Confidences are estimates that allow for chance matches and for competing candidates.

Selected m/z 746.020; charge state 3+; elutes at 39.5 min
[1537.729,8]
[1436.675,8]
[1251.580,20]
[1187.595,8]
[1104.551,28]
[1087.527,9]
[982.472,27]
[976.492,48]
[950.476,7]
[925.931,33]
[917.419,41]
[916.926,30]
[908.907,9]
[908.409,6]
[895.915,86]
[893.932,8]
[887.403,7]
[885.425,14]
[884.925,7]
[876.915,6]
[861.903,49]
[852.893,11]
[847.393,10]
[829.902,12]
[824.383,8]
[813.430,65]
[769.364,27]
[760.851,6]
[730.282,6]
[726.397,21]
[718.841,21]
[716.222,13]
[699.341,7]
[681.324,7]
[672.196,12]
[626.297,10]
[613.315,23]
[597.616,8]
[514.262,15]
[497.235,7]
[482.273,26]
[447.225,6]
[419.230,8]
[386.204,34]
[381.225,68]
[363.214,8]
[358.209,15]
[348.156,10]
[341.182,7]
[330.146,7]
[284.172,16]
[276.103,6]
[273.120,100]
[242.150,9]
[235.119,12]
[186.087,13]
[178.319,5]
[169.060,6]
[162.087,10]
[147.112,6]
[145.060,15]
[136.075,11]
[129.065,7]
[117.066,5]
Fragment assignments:
117.066,a2
136.075,Imm-Y
145.060,b2
147.112,y1
186.087,internal GQ
235.119,internal PH
242.150,internal QI
273.120,b3
276.103,internal QM(ox)
284.172,y2
330.146,internal MTP
358.209,a4
363.214,y3-H2O
381.225,y3
386.204,b4
482.273,y4
497.235,b5-NH3
514.262,b5
613.315,y5
626.297,y10²⁺
699.341,b7
718.841,y12²⁺
726.397,y6
760.851,y13-NH3²⁺
769.364,y13²⁺
813.430,y7
824.383,y14-H2O²⁺
829.902,y15-CH4SO²⁺
852.893,y15-H2O²⁺
861.903,y15²⁺
893.932,y16-CH4SO²⁺
916.926,y16-H2O²⁺
917.419,y16-NH3²⁺
925.931,y16²⁺
950.476,y17-CH4SO²⁺
976.492,y8
982.472,y17²⁺
1087.527,y9-NH3
1104.551,y9
1187.595,y10-CH4SO
1251.580,y10
1436.675,y12
Sequences that fit:
#1 SGQIQGQTGQM(ox)QYSLMTPHK (secure, 99%)
Calculated mass: 2235.0412 Da
Intensity explained: 78%
Bonds covered: 16 of 19
Observed mass: 2235.038 Da
Stretches of unproven order: S1-G2, G6-Q7, G9-Q10

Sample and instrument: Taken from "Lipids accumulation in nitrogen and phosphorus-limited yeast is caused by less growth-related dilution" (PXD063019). The study covers Yarrowia lipolytica and Rhodotorula toruloides. Recorded for this sample: strain: IFO0880; material: cells; method: label-free data-dependent acquisition, Orbitrap Fusion Lumos. Digestion enzyme: trypsin. Fragmentation: HCD.